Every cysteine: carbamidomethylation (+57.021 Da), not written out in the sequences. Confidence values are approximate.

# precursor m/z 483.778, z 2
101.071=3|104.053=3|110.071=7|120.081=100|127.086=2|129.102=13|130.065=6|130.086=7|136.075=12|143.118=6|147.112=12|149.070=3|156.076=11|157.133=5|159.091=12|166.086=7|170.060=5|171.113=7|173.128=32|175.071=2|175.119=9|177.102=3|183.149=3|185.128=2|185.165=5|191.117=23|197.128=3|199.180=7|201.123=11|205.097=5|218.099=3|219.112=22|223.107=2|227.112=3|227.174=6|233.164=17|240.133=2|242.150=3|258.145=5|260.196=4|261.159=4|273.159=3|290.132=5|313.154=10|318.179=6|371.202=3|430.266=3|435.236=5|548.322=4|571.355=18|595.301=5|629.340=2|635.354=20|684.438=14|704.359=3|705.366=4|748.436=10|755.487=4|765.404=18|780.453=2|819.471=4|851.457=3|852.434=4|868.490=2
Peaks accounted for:
  175.119 y1
  435.236 y3
  548.322 y4
  635.354 y5
  318.179 y5^2
  748.436 y6
  819.471 y7
  219.112 b2
  571.355 y5-CH4SO
  684.438 y6-CH4SO
  191.117 a2
  104.053 immonium M
  120.081 immonium F
Ranking:
1. FAISLLM(+15.99)R	99%
Calculated mass: 965.5368 Da | Explained intensity: 43% | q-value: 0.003 | Residues the ladder does not order: L6-M7

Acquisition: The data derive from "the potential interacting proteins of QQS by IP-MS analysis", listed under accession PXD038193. The sample originates from Arabidopsis thaliana. Protein digestion was performed with trypsin. MS2 spectra: HCD, acquired on LTQ.